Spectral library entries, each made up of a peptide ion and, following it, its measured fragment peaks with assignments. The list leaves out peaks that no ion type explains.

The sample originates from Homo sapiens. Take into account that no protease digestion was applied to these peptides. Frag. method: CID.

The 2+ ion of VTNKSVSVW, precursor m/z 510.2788
201.120 7 b2+
205.093 31 y1+
304.165 12 y2+
391.201 8 y3+
443.258 7 b4+
460.746 6 y8++
501.276 32 parent-H2O++
629.366 15 b6+
687.392 14 y6-H2O+
705.406 17 y6+
716.394 14 b7+
815.461 100 b8+
819.436 30 y7+
P(correct): 99%

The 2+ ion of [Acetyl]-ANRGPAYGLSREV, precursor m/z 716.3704
356.203 5 a3+
384.199 38 b3+
386.205 6 y3-NH3+
403.231 5 y3+
424.196 7 b4-NH3+
441.221 17 b4+
490.263 17 y4+
496.263 5 y9++
521.247 14 b5-NH3+
581.315 6 a6+
584.304 6 b11-H2O++
592.284 16 b6-NH3+
593.309 70 b11++
603.343 10 y5+
609.311 32 b6+
643.343 7 y6-NH3+
649.319 8 b12-NH3++
651.334 18 y12-NH3++
657.832 56 b12++
660.367 55 y6+
707.364 74 parent-H2O++
707.861 78 parent-NH3++
744.380 12 a7+
755.351 5 b7-NH3+
772.374 46 b7+
806.400 6 y7-NH3+
823.432 37 y7+
829.394 26 b8+
914.486 18 a9+
942.479 47 b9+
991.521 43 y9+
1029.509 18 b10+
1048.543 100 y10+
1168.589 15 b11-NH3+
1187.618 5 y11-NH3+
P(correct): 99%